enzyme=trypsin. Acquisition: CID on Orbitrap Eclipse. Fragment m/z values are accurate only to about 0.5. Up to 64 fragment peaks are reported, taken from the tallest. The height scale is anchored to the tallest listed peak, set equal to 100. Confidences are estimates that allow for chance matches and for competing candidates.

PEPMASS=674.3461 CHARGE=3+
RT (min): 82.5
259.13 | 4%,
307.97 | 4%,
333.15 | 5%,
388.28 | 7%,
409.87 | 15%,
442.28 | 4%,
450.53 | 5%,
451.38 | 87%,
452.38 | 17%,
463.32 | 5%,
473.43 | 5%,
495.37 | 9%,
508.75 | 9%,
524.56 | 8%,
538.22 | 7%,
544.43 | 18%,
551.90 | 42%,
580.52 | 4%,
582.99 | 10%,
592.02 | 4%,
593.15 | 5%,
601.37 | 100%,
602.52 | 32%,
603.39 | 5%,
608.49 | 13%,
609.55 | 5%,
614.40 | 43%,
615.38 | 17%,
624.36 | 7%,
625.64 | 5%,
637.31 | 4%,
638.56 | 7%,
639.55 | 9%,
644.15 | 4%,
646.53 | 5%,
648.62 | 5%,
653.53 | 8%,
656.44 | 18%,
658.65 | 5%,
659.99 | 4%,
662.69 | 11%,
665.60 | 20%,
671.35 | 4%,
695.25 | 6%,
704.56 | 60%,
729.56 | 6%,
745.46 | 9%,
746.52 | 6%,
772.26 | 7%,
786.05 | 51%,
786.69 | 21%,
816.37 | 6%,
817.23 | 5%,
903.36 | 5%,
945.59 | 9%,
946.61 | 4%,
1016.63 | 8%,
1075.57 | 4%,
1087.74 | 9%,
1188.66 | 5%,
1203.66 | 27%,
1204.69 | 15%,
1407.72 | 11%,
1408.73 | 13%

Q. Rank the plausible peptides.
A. QIFQDLAEEEFGYK[TMTpro]
Reliability: very strong

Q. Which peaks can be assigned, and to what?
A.
- y1, 451.38
- y2, 614.40
- y3, 671.35
- y4^2+, 409.87
- b6, 745.46
- b7, 816.37
- b8, 945.59
- b8^2+, 473.43
- b10, 1203.66
- b12, 1407.72
- b12^2+, 704.56
- b13^2+, 786.05
- y3-H2O, 653.53
- y7-NH3, 1188.66
- y1 M+1, 452.38
- b8 M+1, 946.61
- b10 M+1, 1204.69

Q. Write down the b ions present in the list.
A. b6, b7, b8, b10, b12 and b13.

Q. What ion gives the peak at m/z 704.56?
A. The annotation at m/z 704.56 is b12^2+, which stands for the first 12 residues (QIFQDLAEEEFG), charge 2+.

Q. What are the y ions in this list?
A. y1, y2, y3 and y4.